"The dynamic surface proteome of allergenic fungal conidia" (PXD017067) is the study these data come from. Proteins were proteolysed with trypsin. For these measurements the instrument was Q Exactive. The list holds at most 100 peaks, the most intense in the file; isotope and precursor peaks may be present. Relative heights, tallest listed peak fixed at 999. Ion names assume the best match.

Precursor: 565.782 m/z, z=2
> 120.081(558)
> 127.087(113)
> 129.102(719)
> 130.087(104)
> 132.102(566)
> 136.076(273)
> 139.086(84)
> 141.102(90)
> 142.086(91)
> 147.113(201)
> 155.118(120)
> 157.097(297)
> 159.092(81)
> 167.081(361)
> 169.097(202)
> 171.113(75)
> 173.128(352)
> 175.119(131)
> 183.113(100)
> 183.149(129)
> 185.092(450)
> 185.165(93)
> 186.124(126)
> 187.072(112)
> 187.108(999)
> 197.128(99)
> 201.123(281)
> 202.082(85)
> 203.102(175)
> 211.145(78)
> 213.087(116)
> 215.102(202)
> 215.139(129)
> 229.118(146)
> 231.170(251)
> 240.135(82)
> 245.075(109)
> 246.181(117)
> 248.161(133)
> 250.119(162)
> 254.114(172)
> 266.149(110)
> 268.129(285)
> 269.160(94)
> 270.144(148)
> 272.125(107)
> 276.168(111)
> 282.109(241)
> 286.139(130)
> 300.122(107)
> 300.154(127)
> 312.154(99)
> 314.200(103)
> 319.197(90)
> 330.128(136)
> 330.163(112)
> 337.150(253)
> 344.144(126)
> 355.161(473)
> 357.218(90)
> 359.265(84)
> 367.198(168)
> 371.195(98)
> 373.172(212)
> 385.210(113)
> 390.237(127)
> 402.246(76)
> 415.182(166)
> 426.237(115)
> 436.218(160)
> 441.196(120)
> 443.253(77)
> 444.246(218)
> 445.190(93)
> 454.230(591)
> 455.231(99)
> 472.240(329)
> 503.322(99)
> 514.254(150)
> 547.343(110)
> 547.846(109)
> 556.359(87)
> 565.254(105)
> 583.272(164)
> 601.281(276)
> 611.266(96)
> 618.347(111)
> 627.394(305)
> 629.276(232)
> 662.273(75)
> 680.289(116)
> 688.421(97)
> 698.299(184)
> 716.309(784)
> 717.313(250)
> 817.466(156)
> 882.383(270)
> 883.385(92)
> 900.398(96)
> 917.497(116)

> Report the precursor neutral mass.
Result 1129.549 Da; calc: (m/z − 1.00728) × 2.

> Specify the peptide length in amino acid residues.
It has 11 residues.

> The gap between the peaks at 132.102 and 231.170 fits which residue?
The observed gap, 99.068, agrees with the residue mass of valine (V), 99.068.

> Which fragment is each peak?
132.102 [y1], 231.170 [y2], 185.092 [b2], 272.125 [b3], 373.172 [b4], 472.240 [b5], 601.281 [b6], 716.309 [b7], 900.398 [b9], 167.081 [b2-H2O], 254.114 [b3-H2O], 355.161 [b4-H2O], 454.230 [b5-H2O], 583.272 [b6-H2O], 698.299 [b7-H2O], 882.383 [b9-H2O], 157.097 [a2], 444.246 [a5], 268.129 [int(PST-H2O)], 282.109 [int(DPS-H2O)], 286.139 [int(PST)], 300.122 [int(DPS)], 344.144 [int(VED)], 385.210 [int(PSTV)], 441.196 [int(VEDP)], 445.190 [int(TVED)], 514.254 [int(PSTVE)], 629.276 [int(PSTVED)], 455.231 [b5-H2O iso1], 717.313 [b7 iso1], 883.385 [b9-H2O iso1]

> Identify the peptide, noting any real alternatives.
SPSTVEDPSVL (firm, 99%)